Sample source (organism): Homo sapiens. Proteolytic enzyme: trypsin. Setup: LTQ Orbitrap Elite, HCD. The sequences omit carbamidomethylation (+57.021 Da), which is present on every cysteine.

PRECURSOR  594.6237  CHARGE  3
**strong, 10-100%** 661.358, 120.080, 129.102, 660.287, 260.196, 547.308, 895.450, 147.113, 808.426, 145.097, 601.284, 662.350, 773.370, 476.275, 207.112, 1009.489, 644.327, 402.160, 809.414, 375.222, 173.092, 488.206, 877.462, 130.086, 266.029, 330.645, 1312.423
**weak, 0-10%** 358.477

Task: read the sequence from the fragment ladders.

The neutral mass of the precursor (m/z 594.6237, 3+) is 1780.849 Da.

Reading the y ions from the C-terminus, with water plus a proton (19.018) as the start:
y1 147.113: +128.095 = K
y2 260.196: +113.083 = L/I
y3 375.222: +115.026 = D
y4 476.275: +101.053 = T
y5 547.308: +71.033 = A
y6 661.358: +114.050 = N
y7 808.426: +147.068 = F
y8 895.450: +87.024 = S
y9 1009.489: +114.039 = N
From: last y ion; to: whole peptide (MH+); difference: 772.37 = an open gap

b ions, from the N-terminus, starting at a proton (1.007):
b2 173.092: +172.085 = a mass that would fit A + T
b? 660.287: +487.195 = an open gap
b? 773.370: +113.083 = L/I

Sequence with mass gaps: {172.085}{487.195}LNSFNATDLK. L is written for L/I.

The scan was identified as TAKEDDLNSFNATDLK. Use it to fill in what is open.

172.085 Da is TA, whose residues add up to 172.085.
487.195 Da is KEDD, whose residues add up to 487.191.
Total: 1780.848 Da calculated, 1780.849 Da from the precursor.

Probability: 99%
Assignments: imm(F) 120.08; y1-H2O+ 129.10; y1-NH3+ 130.09; a2+ 145.10; y1+ 147.11; b2+ 173.09; y2+ 260.20; b6++ 330.65; y3+ 375.22; internal-NATD 402.16; y4+ 476.28; y5+ 547.31; y6-NH3+ 644.33; b6+ 660.29; y6+ 661.36; b7+ 773.37; y7+ 808.43; y8+ 895.45; y9+ 1009.49